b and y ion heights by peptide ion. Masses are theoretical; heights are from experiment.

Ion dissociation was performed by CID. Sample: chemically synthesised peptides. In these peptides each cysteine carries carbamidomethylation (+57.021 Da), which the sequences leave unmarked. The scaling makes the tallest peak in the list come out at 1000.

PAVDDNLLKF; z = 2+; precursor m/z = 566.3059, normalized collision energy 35
166.086 (150) (y1)
169.097 (200) (b2)
268.166 (160) (b3)
294.181 (600) (y2)
383.193 (490) (b4)
407.265 (210) (y3)
482.261 (50) (y8(2+))
483.766 (290) (b9(2+))
498.219 (430) (b5)
517.779 (20) (y9(2+))
520.349 (50) (y4)
612.262 (60) (b6)
634.392 (340) (y5)
725.346 (180) (b7)
749.419 (370) (y6)
838.430 (700) (b8)
864.446 (570) (y7)
963.515 (1000) (y8)
966.525 (310) (b9)
1034.552 (310) (y9)

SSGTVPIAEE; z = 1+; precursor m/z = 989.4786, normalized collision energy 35
348.140 (20) (y3)
558.277 (1000) (y5)
642.346 (50) (b7)
657.345 (40) (y6)
713.383 (50) (b8)
815.415 (30) (y8)
842.425 (100) (b9)

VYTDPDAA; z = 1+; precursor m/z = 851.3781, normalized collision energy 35
373.172 (470) (y4)
479.214 (70) (b4)
488.199 (90) (y5)
576.266 (20) (b5)
589.246 (180) (y6)
691.293 (100) (b6)
752.310 (20) (y7)
762.330 (1000) (b7)

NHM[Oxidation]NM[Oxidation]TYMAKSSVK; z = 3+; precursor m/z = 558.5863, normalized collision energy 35
252.109 (333) (b2)
330.615 (111) (b5(2+))
375.713 (111) (y7(2+))
381.139 (111) (b6(2+))
399.145 (111) (b3)
420.245 (278) (y4)
457.244 (278) (y8(2+))
462.671 (278) (b7(2+))
507.768 (167) (y9(2+))
513.187 (278) (b4)
528.191 (389) (b8(2+))
548.340 (445) (y5)
581.286 (111) (y10(2+))
619.377 (500) (y6)
638.307 (333) (y11(2+))
660.223 (111) (b5)
671.273 (222) (b11(2+))
711.825 (1000) (y12(2+))
714.789 (56) (b12(2+))
750.418 (834) (y7)
761.271 (333) (b6)
764.323 (222) (b13(2+))
780.354 (445) (y13(2+))
913.481 (222) (y8)
924.334 (111) (b7)
1055.374 (111) (b8)
1126.411 (56) (b9)

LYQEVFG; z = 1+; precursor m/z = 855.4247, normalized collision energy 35
405.213 (60) (b3)
534.256 (160) (b4)
579.277 (30) (y5)
633.324 (1000) (b5)
742.341 (10) (y6)
780.393 (950) (b6)

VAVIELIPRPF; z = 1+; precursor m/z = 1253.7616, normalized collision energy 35
383.265 (30) (b4)
512.308 (190) (b5)
516.293 (260) (y4)
625.392 (320) (b6)
629.377 (80) (y5)
738.476 (120) (b7)
742.461 (1000) (y6)
871.504 (40) (y7)
984.588 (80) (y8)
991.630 (610) (b9)
1083.656 (90) (y9)
1088.683 (200) (b10)
1154.693 (40) (y10)

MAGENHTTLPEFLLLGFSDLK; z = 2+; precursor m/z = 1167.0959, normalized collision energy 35
462.256 (30) (y4)
609.324 (30) (y5)
640.251 (70) (b6)
641.358 (20) (y11(2+))
666.346 (180) (y6)
721.343 (10) (b13(2+))
741.298 (80) (b7)
746.427 (10) (y13(2+))
777.885 (10) (b14(2+))
779.430 (120) (y7)
842.346 (70) (b8)
862.937 (10) (b16(2+))
892.514 (130) (y8)
916.004 (30) (y16(2+))
955.430 (400) (b9)
973.025 (30) (y17(2+))
1005.598 (70) (y9)
1037.546 (30) (y18(2+))
1066.057 (100) (y19(2+))
1101.576 (40) (y20(2+))
1152.666 (60) (y10)
1181.526 (20) (b11)
1281.709 (20) (y11)
1328.594 (40) (b12)
1378.762 (1000) (y12)
1441.678 (80) (b13)
1491.846 (180) (y13)
1554.762 (90) (b14)
1592.893 (200) (y14)
1667.846 (110) (b15)
1693.941 (160) (y15)
1724.868 (20) (b16)
1831.000 (30) (y16)
1871.936 (30) (b17)

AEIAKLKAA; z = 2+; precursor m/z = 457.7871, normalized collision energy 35
161.092 (90) (y2)
201.087 (370) (b2)
201.639 (30) (y4(2+))
265.687 (30) (y5(2+))
289.187 (80) (y3)
301.205 (40) (y6(2+))
313.697 (60) (b6(2+))
314.171 (170) (b3)
357.747 (1000) (y7(2+))
377.745 (40) (b7(2+))
385.208 (90) (b4)
402.271 (170) (y4)
413.263 (360) (b8(2+))
422.269 (310) (y8(2+))
513.303 (60) (b5)
530.366 (320) (y5)
601.403 (650) (y6)
626.387 (150) (b6)
714.487 (450) (y7)
754.482 (150) (b7)
825.519 (10) (b8)